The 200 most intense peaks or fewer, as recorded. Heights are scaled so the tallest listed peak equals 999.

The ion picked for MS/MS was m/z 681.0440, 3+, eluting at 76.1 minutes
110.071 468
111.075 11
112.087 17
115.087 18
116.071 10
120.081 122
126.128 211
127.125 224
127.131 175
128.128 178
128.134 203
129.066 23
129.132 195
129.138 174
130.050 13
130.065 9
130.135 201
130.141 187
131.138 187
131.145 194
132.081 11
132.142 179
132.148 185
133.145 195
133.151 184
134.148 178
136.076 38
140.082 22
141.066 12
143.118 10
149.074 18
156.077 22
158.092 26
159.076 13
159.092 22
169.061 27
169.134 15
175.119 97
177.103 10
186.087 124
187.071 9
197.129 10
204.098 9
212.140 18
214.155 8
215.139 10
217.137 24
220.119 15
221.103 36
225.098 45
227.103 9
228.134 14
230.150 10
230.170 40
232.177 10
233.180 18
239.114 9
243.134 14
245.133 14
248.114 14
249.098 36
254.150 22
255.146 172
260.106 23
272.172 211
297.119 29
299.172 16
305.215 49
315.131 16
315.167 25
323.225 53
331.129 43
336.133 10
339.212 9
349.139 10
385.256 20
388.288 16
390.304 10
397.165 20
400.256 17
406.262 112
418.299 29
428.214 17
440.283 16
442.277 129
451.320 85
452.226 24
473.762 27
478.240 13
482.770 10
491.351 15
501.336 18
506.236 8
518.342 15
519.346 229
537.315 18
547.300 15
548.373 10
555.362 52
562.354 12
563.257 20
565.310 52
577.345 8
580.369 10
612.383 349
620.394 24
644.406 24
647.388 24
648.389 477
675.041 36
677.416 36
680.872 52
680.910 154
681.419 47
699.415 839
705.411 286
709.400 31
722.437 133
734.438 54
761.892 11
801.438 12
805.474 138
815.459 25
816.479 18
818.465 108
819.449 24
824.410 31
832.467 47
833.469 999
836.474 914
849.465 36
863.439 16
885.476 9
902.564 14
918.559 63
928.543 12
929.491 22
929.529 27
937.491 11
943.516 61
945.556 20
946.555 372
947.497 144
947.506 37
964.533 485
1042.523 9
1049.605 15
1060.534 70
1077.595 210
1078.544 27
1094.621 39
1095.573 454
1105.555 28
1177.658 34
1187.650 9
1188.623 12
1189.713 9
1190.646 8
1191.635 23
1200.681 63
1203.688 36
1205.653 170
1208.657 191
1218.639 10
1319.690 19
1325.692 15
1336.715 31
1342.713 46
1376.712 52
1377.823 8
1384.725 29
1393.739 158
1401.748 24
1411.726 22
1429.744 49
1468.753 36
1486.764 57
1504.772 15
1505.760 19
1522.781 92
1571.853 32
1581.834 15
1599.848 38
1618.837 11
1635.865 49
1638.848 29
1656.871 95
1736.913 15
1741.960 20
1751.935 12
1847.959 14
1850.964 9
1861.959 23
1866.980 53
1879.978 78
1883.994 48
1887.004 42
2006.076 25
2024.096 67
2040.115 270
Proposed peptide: (tmtpro)-TLEGQLMQHSGLGIPR
Reliability: 0.99
Modified residues: a TMTpro tag on the N-terminus
Formula: C82[13C]7H150N24[15N]2O26S
Theoretical neutral mass: 2040.1111 Da
Precursor error: -0.4 ppm
Backbone bonds with an ion: 15 of 15
Fragment matches:
110.071 → immonium H
111.075 → immonium H 13C
112.087 → immonium R-NH3
126.128 → tag reporter
127.125 → tag reporter
127.131 → tag reporter
128.128 → tag reporter
128.134 → tag reporter
129.132 → tag reporter
129.138 → tag reporter
130.135 → tag reporter
130.141 → tag reporter
131.138 → tag reporter
131.145 → tag reporter
132.142 → tag reporter
132.148 → tag reporter
133.145 → tag reporter
133.151 → tag reporter
134.148 → tag reporter
158.092 → y1-NH3
159.076 → int. EG-CO
169.061 → int. EG-H2O
175.119 → y1
186.087 → int. GQ
187.071 → int. EG
215.139 → int. LE-CO
217.137 → int. LM-CO
225.098 → int. HS
228.134 → int. GLG
243.134 → int. LE
245.133 → int. LM
255.146 → y2-NH3
260.106 → int. MQ
272.172 → y2
297.119 → int. EGQ-H2O
299.172 → int. GQL
305.215 → whole tag
315.131 → int. EGQ
315.167 → int. SGLG
385.256 → y3
397.165 → int. MQH
406.262 → b1
428.214 → int. LEGQ
442.277 → y4
473.762 → y9-H2O 2+
482.770 → y9 2+
491.351 → a2
501.336 → b2-H2O
519.346 → b2
555.362 → y5
612.383 → y6
620.394 → a3
648.389 → b3
675.041 → parent-H2O 3+
677.416 → a4
699.415 → y7
705.411 → b4
761.892 → y14 2+
805.474 → a5
815.459 → b5-H2O
818.465 → y8-H2O
819.449 → y8-NH3
833.469 → b5
836.474 → y8
885.476 → b14 2+
918.559 → a6
928.543 → b6-H2O
929.529 → b6-NH3
946.555 → b6
947.506 → y9-NH3
964.533 → y9
1049.605 → a7
1077.595 → b7
1078.544 → y10-NH3
1095.573 → y10
1177.658 → a8
1187.650 → b8-H2O
1188.623 → b8-NH3
1190.646 → y11-H2O
1191.635 → y11-NH3
1205.653 → b8
1208.657 → y11
1319.690 → y12-NH3
1325.692 → b9-NH3
1336.715 → y12
1342.713 → b9
1376.712 → y13-NH3
1393.739 → y13
1401.748 → a10
1411.726 → b10-H2O
1429.744 → b10
1468.753 → b11-H2O
1486.764 → b11
1504.772 → y14-H2O
1505.760 → y14-NH3
1522.781 → y14
1571.853 → a12
1581.834 → b12-H2O
1599.848 → b12
1618.837 → y15-NH3
1635.865 → y15
1638.848 → b13-H2O
1656.871 → b13
1751.935 → b14-H2O

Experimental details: organism=Rattus norvegicus. Sample conditions: material: hippocampus; time: young adult (8 weeks old at start); tmt mix: ethanol gavage and water gavage rats; fraction: 5. The digesting enzyme was trypsin. Acquired on Q Exactive HF.